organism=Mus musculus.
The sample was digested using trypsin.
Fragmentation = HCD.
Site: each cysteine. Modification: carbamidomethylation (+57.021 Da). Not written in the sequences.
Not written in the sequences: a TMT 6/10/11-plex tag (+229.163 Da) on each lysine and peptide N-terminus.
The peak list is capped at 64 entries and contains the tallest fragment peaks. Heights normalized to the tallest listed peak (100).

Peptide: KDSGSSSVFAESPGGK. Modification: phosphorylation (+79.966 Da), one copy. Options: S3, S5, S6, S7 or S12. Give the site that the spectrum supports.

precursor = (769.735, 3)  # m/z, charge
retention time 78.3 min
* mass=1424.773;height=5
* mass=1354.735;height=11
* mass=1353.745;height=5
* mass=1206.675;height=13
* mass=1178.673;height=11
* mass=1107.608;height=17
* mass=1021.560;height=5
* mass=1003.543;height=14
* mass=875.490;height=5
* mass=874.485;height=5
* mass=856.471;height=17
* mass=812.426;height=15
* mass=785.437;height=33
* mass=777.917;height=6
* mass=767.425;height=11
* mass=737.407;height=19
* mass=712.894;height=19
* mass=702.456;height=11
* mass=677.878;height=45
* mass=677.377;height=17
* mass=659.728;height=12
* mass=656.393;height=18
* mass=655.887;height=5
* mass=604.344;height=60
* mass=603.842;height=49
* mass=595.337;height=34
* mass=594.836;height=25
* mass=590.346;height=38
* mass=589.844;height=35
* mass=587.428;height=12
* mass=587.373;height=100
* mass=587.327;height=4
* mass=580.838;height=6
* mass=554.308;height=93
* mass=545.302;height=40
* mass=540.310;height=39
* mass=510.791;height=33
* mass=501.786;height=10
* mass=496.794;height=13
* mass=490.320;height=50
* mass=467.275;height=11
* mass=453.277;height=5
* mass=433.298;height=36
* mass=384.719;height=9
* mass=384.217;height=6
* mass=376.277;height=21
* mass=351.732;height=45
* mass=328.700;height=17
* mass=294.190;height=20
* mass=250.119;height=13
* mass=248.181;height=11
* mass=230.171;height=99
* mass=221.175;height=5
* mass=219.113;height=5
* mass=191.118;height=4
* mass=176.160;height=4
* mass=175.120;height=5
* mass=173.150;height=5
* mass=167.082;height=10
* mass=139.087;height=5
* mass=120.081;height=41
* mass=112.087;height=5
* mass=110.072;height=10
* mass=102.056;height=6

The location is S12: KDSGSSSVFAES[+79.9663]PGGK. A fit to b7++ at 554.308, b8++ at 603.842 and b10++ at 712.894 is obtained with S12 and not with S7. There is a fit between b6++ at 510.791, b7++ at 554.308 and b8++ at 603.842 and S12, and none between b6++ at 510.791, b7++ at 554.308 and b8++ at 603.842 and S6. The assignment to S12 agrees with b6++ at 510.791, b7++ at 554.308 and b8++ at 603.842, while the assignment to S5 does not.

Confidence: confident
Peak identities:
| m/z | ion |
|---|---|
| 376.277 | y1+ +K |
| 433.298 | y2+ +G |
| 490.320 | y3+ +G |
| 587.373 | y4+ +P |
| 294.190 | y4++ |
| 587.428 | b1+ +K |
| 702.456 | b2+ +D |
| 351.732 | b2++ |
| 467.275 | b5++ +SGS |
| 510.791 | b6++ +S |
| 1107.608 | b7+ +S |
| 554.308 | b7++ |
| 1206.675 | b8+ +V |
| 603.842 | b8++ |
| 1353.745 | b9+ +F |
| 677.377 | b9++ |
| 1424.773 | b10+ +A |
| 712.894 | b10++ |
| 656.393 | y5-H3PO4+ |
| 328.700 | y5-H3PO4++ |
| 785.437 | y6-H3PO4+ |
| 856.471 | y7-H3PO4+ |
| 1003.543 | b6-NH3+ |
| 501.786 | b6-H2O++ |
| 545.302 | b7-H2O++ |
| 594.836 | b8-H2O++ |
| 191.118 | internal FA-CO |
| 219.113 | internal FA |
| 102.056 | immonium E |
| 120.081 | immonium F |
| 230.171 | whole tag |
| 595.337 | b8-H2O++ isotope |
| 604.344 | b8++ isotope |